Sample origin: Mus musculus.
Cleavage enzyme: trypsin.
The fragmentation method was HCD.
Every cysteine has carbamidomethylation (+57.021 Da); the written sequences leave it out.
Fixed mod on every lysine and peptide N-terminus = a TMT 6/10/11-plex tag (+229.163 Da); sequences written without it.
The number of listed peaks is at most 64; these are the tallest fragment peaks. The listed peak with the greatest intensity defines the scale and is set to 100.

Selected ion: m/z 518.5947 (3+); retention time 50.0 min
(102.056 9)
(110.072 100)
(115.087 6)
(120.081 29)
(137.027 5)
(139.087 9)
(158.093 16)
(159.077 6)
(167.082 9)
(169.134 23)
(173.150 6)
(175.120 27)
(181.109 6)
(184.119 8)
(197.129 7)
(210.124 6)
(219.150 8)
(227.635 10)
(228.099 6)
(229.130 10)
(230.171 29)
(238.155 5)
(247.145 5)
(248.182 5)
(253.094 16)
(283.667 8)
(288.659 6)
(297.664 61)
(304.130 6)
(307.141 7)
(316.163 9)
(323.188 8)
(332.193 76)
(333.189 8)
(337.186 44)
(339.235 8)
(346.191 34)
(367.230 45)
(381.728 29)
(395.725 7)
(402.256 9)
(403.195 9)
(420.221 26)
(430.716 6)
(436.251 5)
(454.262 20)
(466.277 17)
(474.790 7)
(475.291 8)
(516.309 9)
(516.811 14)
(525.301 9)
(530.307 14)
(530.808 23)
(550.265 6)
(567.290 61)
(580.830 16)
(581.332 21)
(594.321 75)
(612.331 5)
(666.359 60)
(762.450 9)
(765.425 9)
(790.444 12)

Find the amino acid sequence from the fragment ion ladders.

Precursor: m/z 518.5947; charge: 3+; neutral mass: 1552.762 Da.

y series, read from the C-terminus, beginning at water plus a proton (19.018):
y1 175.120: +156.102 = R
y3 333.189: +158.069 = a gap, perhaps A + S, or G + T
y4 420.221: +87.032 = S
y5 567.290: +147.069 = F
y6 666.359: +99.069 = V
y7 765.425: +99.066 = V
Interval from the last y ion to the full peptide (MH+): 788.34 = residues left unassigned

b ions in order from the N-terminus, measured from a proton (1.007):
b1 367.230: +366.223 = H with the terminal +229.16
b2 454.262: +87.032 = S
b3 525.301: +71.039 = A

Across the two ladders, b 525.301 to the complement of y 765.425: 264.05 = residues left unassigned

Together the steps give HSA(264.05 Da)VVFS(158.069 Da)R, with each open stretch written as its mass.

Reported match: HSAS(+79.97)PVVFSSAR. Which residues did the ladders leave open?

S(+79.97)P accounts for the 264.05 gap (calc. 264.051).
SA accounts for the 158.069 gap (calc. 158.069).
Whole peptide: calculated 1552.760 Da, measured 1552.762.

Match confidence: 99%
Matched peaks:
- 175.120: y1
- 333.189: y3
- 420.221: y4
- 567.290: y5
- 666.359: y6
- 765.425: y7
- 367.230: b1
- 184.119: b1²⁺
- 454.262: b2
- 227.635: b2²⁺
- 525.301: b3
- 158.093: y1-NH3
- 229.130: y2-NH3
- 316.163: y3-NH3
- 403.195: y4-NH3
- 550.265: y5-NH3
- 436.251: b2-H2O
- 594.321: b4-H3PO4
- 297.664: b4-H3PO4²⁺
- 346.191: b5-H3PO4²⁺
- 790.444: b6-H3PO4
- 395.725: b6-H3PO4²⁺
- 339.235: a1
- 159.077: int SA
- 169.134: int PV-CO
- 197.129: int PV
- 219.150: int VF-CO
- 247.145: int VF
- 110.072: H immonium
- 120.081: F immonium
- 230.171: tag ion